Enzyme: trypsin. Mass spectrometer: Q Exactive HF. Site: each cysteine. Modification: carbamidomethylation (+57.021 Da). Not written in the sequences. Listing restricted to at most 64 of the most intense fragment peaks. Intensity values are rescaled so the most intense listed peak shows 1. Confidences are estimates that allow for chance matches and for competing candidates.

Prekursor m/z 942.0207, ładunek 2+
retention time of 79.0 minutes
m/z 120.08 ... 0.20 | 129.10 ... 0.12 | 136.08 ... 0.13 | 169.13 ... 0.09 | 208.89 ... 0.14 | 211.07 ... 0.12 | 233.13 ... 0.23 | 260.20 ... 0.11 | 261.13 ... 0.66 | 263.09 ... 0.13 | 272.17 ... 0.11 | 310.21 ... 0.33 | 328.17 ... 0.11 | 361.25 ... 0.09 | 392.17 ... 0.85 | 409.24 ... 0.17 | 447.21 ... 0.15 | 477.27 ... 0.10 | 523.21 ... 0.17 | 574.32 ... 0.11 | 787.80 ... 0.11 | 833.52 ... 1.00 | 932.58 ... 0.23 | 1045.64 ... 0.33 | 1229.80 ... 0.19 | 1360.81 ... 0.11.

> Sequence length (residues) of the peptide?
Number of residues: 16.

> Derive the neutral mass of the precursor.
1882.027 Da, found by subtracting 1.00728 from the m/z and multiplying the difference by 2.

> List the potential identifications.
M[+15.9949]LMMMALLVPLVYTIK, probability 98%

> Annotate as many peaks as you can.
ion	m/z
y7	833.52
b3	392.17
b2	261.13
int LVP	310.21
a2	233.13
y8	932.58
y11	1229.80
b4	523.21
int MMAL	447.21
int MM	263.09
imm(Y)	136.08
y1-H2O	129.10
y2	260.20
y12	1360.81
b3-CH4SO	328.17
int PLVYT	574.32
int LVYT	477.27
y3	361.25

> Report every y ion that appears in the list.
y2, y3, y7, y8, y11 and y12.

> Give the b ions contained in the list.
b2, b3 and b4.

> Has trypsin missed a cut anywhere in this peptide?
There are none.

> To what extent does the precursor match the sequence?
The theoretical value, m/z 942.0175, yields a relative error of +3.4 ppm.